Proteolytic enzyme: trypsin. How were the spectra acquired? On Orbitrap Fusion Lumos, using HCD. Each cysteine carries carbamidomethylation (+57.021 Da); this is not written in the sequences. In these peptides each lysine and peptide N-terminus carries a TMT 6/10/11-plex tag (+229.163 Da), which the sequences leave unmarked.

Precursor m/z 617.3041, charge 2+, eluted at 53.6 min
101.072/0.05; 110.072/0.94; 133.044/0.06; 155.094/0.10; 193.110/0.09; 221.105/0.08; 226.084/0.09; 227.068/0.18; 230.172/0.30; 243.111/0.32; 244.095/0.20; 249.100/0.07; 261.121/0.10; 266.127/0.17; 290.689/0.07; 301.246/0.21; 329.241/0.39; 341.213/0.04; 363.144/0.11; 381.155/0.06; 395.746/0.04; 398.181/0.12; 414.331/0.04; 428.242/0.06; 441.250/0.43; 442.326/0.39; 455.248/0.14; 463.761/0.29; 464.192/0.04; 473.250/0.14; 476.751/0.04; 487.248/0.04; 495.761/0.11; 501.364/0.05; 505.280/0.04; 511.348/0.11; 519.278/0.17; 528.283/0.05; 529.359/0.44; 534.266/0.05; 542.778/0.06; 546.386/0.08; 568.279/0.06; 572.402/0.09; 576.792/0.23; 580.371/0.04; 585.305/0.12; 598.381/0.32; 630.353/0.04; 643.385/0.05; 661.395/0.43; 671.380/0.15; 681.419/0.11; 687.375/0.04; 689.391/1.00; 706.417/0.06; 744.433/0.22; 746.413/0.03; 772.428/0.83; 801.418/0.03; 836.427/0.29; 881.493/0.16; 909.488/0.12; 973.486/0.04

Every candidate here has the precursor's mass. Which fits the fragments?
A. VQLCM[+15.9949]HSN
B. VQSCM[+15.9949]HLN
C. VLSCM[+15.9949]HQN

C, namely VLSCM[+15.9949]HQN. Matched ions (b and y): 1 for A, 1 for B and 9 for C.

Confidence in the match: secure
Identified fragments:
  101.072 immonium Q
  110.072 immonium H
  133.044 immonium C(cam)
  230.172 whole tag
  243.111 y2-H2O
  244.095 y2-NH3
  261.121 y2
  266.127 int. HQ
  301.246 a1
  329.241 b1
  381.155 y3-NH3
  398.181 y3
  414.331 a2
  442.326 b2
  487.248 b6 2+
  501.364 a3
  511.348 b3-H2O
  529.359 b3
  585.305 prec-CH4SO 2+
  661.395 a4
  671.380 b4-H2O
  689.391 b4
  772.428 b5-CH4SO
  836.427 b5
  909.488 b6-CH4SO
  973.486 b6